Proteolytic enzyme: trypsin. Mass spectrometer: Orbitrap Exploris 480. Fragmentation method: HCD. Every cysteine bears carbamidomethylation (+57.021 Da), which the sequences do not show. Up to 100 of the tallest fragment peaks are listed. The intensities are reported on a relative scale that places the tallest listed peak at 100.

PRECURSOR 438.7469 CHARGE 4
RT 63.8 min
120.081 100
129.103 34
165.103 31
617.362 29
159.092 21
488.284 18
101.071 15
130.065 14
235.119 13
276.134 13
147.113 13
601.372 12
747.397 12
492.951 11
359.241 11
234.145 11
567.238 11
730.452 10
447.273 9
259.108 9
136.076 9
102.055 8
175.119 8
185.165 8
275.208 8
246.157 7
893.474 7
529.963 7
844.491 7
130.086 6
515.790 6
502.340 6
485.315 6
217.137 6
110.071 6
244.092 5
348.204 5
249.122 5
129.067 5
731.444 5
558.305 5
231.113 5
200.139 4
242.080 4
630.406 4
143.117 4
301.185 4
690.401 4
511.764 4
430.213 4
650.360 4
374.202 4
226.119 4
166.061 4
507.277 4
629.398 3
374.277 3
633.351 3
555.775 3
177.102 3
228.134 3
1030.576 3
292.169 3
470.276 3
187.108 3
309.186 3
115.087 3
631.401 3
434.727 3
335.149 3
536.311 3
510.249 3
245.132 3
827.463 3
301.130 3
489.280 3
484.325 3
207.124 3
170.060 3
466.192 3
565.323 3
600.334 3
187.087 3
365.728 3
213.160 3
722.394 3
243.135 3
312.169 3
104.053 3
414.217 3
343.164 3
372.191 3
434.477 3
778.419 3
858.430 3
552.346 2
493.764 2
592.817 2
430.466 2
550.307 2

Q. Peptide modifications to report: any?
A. The answer is no.

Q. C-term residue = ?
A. Lysine, symbol K.

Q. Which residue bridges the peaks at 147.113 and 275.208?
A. The difference is 128.095, which corresponds to lysine (K), residue mass 128.095.

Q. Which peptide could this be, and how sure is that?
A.
#1 FQPHLVWNIDQVKK | 99%

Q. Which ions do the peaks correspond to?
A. 147.113: y1, 275.208: y2, 374.277: y3, 502.340: y4, 617.362: y5, 309.186: y5^2, 730.452: y6, 365.728: y6^2, 844.491: y7, 1030.576: y8, 515.790: y8^2, 565.323: y9^2, 690.401: y11^2, 492.951: y12^3, 276.134: b2, 510.249: b4, 312.169: b5^2, 722.394: b6, 511.764: b8^2, 129.103: y1-H2O, 130.086: y1-NH3, 484.325: y4-H2O, 485.315: y4-NH3, 600.334: y5-NH3, 827.463: y7-NH3, 507.277: y8-NH3^2, 259.108: b2-NH3, 185.165: int. LV-CO, 200.139: int. NI-CO, 207.124: int. PH-CO, 213.160: int. LV, 226.119: int. QP, 228.134: int. NI, 235.119: int. PH, 244.092: int. DQ, 301.130: int. WN, 343.164: int. NID, 348.204: int. PHL, 414.217: int. WNI, 447.273: int. PHLV, 633.351: int. PHLVW, 747.397: int. PHLVWN, 101.071: imm(Q), 110.071: imm(H), 120.081: imm(F), 159.092: imm(W)

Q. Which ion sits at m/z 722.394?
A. m/z 722.394 is identified as b6, representing the first 6 residues (FQPHLV), charge 1+.

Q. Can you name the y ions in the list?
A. y1, y2, y3, y4, y5, y6, y7, y8, y9, y11 and y12.

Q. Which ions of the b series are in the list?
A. b2, b4, b5, b6 and b8.

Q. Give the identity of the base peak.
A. The ion imm(F) accounts for m/z 120.081: the immonium ion of phenylalanine.